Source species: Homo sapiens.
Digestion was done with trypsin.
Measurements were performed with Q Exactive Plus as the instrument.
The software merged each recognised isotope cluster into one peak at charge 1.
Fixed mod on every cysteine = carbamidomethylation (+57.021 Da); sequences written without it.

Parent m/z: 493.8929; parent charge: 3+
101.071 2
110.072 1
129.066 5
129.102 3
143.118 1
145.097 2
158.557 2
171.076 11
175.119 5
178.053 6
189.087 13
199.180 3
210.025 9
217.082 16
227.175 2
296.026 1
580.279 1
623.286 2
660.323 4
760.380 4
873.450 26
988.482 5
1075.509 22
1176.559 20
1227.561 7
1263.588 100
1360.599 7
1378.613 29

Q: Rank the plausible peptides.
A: TDSTSDGRPAWMR
ID confidence: secure, 99%
Other possibilities: none in contention

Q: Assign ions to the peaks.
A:
m/z 175.119: y1
m/z 660.323: y5
m/z 873.450: y7
m/z 988.482: y8
m/z 1075.509: y9
m/z 1176.559: y10
m/z 1263.588: y11
m/z 1378.613: y12
m/z 217.082: b2
m/z 623.286: y11-H2O++
m/z 1360.599: y12-H2O
m/z 189.087: a2

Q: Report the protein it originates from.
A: Cytoplasmic dynein 1 heavy chain 1 (DYNC1H1, Q14204), residues 4366 to 4378.

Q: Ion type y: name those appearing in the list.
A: y1, y5, y7, y8, y9, y10, y11 and y12.

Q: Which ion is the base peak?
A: m/z 1263.588 represents y11, namely the last 11 residues (STSDGRPAWMR), charge 1+.

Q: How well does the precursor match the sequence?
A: Compared with the calculated m/z (493.8930), the error amounts to -0.2 ppm.